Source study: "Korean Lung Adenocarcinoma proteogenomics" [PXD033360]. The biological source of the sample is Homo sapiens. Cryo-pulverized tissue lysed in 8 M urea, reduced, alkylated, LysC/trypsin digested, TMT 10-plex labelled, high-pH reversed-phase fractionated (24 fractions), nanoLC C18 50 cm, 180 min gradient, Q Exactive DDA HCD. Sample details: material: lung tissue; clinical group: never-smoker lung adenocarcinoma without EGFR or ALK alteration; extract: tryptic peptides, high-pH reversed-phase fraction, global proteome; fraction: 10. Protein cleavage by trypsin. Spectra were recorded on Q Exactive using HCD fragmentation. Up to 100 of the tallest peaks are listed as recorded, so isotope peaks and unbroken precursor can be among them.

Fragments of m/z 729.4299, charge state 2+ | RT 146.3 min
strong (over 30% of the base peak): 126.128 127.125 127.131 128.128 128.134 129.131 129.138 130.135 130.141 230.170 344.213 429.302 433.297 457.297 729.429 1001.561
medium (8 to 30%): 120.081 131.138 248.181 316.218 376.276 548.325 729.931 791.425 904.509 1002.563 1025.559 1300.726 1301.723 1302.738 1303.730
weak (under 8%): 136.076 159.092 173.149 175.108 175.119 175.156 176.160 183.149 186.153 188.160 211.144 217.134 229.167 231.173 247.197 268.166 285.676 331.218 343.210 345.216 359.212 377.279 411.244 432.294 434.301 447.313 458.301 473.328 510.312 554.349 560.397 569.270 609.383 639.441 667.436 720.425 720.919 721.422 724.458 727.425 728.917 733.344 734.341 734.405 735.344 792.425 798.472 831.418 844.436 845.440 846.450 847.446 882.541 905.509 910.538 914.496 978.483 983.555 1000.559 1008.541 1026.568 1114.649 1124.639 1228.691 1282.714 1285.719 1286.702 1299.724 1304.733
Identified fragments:
| m/z | ion |
|---|---|
| 376.276 | y_1 |
| 433.297 | y_2 |
| 548.325 | y_3 |
| 734.405 | y_4 |
| 791.425 | y_5 |
| 904.509 | y_6 |
| 1001.561 | y_7 |
| 1114.649 | y_8 |
| 344.213 | b_1 |
| 457.297 | b_2 |
| 554.349 | b_3 |
| 667.436 | b_4 |
| 724.458 | b_5 |
| 910.538 | b_6 |
| 1025.559 | b_7 |
| 983.555 | y_7-H2O |
| 1008.541 | b_7-NH3 |
| 316.218 | a_1 |
| 429.302 | a_2 |
| 639.441 | a_4 |
| 882.541 | a_6 |
| 720.425 | p-H2O^2 |
| 720.919 | p-NH3^2 |
| 729.429 | p^2 |
| 183.149 | LP-CO internal |
| 211.144 | LP internal |
| 268.166 | PLG internal |
| 569.270 | PLGWD internal |
| 159.092 | immonium W |
| 230.170 | whole tag |
| 126.128 | reporter ion |
| 127.125 | reporter ion |
| 127.131 | reporter ion |
| 128.128 | reporter ion |
| 128.134 | reporter ion |
| 129.131 | reporter ion |
| 129.138 | reporter ion |
| 130.135 | reporter ion |
| 130.141 | reporter ion |
| 131.138 | reporter ion |
| 231.173 | whole tag+i |
| 345.216 | b_1+i |
| 377.279 | y_1+i |
| 434.301 | y_2+i |
| 458.301 | b_2+i |
| 721.422 | p-NH3^2+i |
| 729.931 | p^2+i |
| 792.425 | y_5+i |
| 905.509 | y_6+i |
| 1002.563 | y_7+i |
| 1026.568 | b_7+i |
Interpretation: (tmt)-NLPLGWDGK(tmt) (confidence 0.99)
Mass error: +0.6 ppm; Bond coverage: 8 of 8; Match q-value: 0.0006; Organism: Homo sapiens; Precursor neutral mass: 1456.845 Da; Residues whose order the peaks leave open: none